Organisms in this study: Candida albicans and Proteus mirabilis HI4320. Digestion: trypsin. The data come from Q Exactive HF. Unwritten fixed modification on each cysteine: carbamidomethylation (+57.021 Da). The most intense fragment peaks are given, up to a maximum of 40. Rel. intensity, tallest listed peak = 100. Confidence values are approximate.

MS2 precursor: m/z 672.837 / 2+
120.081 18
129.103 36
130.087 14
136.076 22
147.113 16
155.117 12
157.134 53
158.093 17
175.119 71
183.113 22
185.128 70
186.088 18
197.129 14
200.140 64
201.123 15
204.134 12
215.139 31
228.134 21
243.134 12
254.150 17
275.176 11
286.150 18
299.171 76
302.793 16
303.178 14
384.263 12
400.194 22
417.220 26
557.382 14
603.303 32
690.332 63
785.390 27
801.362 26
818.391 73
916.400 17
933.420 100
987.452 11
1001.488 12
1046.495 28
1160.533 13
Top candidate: LANIDQSWNQR, probability 99%
PTMs: none
Formula: C57H89N19O19
Intensity explained: 70%
Bond coverage: 9 of 10
From protein: Exported protein (PMI2361, B4EW49)
Position in protein: 108-118
Taxon: Proteus mirabilis
Measured neutral mass: 1343.659 Da
Order taken from the database: L1-A2
Peaks accounted for: 175.12 is y1 | 303.18 is y2 | 417.22 is y3 | 603.30 is y4 | 690.33 is y5 | 818.39 is y6 | 933.42 is y7 | 1046.50 is y8 | 1160.53 is y9 | 185.13 is b2 | 299.17 is b3 | 158.09 is y1-NH3 | 286.15 is y2-NH3 | 400.19 is y3-NH3 | 801.36 is y6-NH3 | 916.40 is y7-NH3 | 157.13 is a2 | 186.09 is internal AN | 200.14 is internal NI-CO | 228.13 is internal NI